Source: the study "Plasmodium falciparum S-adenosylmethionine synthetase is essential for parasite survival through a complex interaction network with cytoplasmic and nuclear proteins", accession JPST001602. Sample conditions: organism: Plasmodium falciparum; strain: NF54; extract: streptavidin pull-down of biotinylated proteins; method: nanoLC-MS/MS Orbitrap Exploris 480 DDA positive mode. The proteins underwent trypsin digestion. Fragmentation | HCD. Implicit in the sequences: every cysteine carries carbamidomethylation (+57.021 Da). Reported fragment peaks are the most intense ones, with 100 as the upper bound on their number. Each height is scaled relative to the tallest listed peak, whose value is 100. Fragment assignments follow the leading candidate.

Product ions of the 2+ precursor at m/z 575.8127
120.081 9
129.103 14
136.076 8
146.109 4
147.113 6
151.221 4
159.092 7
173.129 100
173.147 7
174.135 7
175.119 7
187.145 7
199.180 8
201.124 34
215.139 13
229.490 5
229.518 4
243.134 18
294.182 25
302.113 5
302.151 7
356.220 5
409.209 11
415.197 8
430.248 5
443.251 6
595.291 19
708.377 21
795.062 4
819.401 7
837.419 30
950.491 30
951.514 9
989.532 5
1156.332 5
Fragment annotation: 147.113 = y1 +K | 294.182 = y2 +F | 409.209 = y3 +D | 595.291 = y4 +W | 708.377 = y5 +I | 837.419 = y6 +E | 201.124 = b2 +SL | 443.251 = b4 +IE | 129.103 = y1-18 | 819.401 = y6-18 | 173.129 = a2 | 215.139 = int. IE-28 | 243.134 = int. IE | 302.113 = int. WD | 356.220 = int. LIE | 415.197 = int. IWD | 120.081 = imm(F) | 159.092 = imm(W)
Possible sequences: {"SLIEIWDFK": 0.99}
Monoisotopic mass: 1149.6070 Da
Precursor mass error: +3.3 ppm
Explained intensity: 72%
Backbone bonds with an ion: 7 of 8
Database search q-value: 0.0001